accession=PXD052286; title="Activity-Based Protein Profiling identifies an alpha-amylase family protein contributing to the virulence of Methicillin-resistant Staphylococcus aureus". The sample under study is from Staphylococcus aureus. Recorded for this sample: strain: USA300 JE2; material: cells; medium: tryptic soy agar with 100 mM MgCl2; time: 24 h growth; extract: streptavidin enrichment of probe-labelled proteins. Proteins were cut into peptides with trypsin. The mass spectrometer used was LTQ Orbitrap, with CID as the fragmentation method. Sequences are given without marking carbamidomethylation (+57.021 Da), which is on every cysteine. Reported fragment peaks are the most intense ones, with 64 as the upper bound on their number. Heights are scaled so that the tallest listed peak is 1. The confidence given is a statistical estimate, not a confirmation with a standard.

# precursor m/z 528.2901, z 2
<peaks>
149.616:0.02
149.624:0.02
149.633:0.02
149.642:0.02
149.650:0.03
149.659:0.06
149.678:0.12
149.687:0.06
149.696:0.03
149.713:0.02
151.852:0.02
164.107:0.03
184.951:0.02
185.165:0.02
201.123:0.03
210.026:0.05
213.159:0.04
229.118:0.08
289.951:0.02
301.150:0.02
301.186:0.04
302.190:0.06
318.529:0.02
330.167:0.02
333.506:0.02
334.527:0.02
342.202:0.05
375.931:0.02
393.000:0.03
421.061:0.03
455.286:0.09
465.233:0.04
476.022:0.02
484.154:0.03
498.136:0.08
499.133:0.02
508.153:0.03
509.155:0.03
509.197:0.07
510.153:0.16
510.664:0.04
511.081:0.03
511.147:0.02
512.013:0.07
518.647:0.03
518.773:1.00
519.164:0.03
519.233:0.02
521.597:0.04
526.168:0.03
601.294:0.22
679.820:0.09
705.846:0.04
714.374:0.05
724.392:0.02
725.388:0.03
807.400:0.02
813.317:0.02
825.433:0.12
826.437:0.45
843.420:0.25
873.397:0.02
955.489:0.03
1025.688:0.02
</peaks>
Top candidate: IVEIPDNQK (good)
PTMs: none; Monoisotopic mass: 1054.5659 Da; Bonds covered: 3 of 8; Precursor neutral mass: 1054.566 Da; Order not shown by the fragments: I1-V2, P5-K9
Matched peaks: a2+ (185.165) | b2+ (213.159) | y5++ (301.150) | b3+ (342.202) | b4+ (455.286) | y5+ (601.294) | y6+ (714.374) | y7+ (843.420)